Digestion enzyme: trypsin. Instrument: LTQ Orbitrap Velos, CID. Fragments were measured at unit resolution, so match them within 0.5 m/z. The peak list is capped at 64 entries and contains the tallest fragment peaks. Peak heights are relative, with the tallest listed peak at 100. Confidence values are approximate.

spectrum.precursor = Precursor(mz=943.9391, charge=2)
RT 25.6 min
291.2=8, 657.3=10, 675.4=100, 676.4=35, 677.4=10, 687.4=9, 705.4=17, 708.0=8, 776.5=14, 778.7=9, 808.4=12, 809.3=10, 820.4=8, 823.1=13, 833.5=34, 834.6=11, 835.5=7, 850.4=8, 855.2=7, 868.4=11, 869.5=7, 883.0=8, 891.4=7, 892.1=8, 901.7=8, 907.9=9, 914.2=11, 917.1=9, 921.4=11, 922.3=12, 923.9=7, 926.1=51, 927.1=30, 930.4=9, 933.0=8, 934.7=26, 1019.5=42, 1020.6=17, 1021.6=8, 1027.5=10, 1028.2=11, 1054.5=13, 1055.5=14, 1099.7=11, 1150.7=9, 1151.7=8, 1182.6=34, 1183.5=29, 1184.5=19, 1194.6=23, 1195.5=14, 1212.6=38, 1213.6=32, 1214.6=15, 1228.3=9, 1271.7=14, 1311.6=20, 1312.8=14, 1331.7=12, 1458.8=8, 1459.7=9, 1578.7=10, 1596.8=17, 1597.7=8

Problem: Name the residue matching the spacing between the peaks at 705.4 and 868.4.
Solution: That is a gap of 163.0, so it matches tyrosine (Y) (residue mass 163.1).

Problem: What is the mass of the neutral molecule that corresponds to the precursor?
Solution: Applying (m/z − 1.00728) × 2 yields 1885.864 Da.

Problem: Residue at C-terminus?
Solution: The residue is lysine (K).

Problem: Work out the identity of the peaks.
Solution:
675.4 y_7
1019.5 y_11
1212.6 b_11
676.4 y_7 isotope
833.5 y_9
1182.6 y_12
1213.6 b_11 isotope
1183.5 y_12 isotope
1194.6 b_11-H2O
1311.6 y_13
705.4 b_6
1596.8 b_15
1020.6 y_11 isotope
1312.8 y_13 isotope
1195.5 b_11-H2O isotope
776.5 y_8
1054.5 b_9
823.1 y_16++
921.4 b_8-H2O
834.6 y_9 isotope
868.4 b_7
1578.7 b_15-H2O
687.4 b_6-H2O
1459.7 y_14 isotope
850.4 b_7-H2O
1597.7 b_15 isotope
1458.8 y_14
291.2 y_3
869.5 b_7 isotope

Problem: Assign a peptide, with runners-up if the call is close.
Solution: EIADFEYADGTPSSISGK
Conf.: confident, 99%
Runners-up: none in contention

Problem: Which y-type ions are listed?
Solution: y3, y7, y8, y9, y11, y12, y13, y14 and y16.

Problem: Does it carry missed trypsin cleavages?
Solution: No site was missed.

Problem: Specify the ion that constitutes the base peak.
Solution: The peak at m/z 675.4 comes from y_7, that is, the last 7 residues (PSSISGK), charge 1+.

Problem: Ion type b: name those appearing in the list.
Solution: b6, b7, b9, b11 and b15.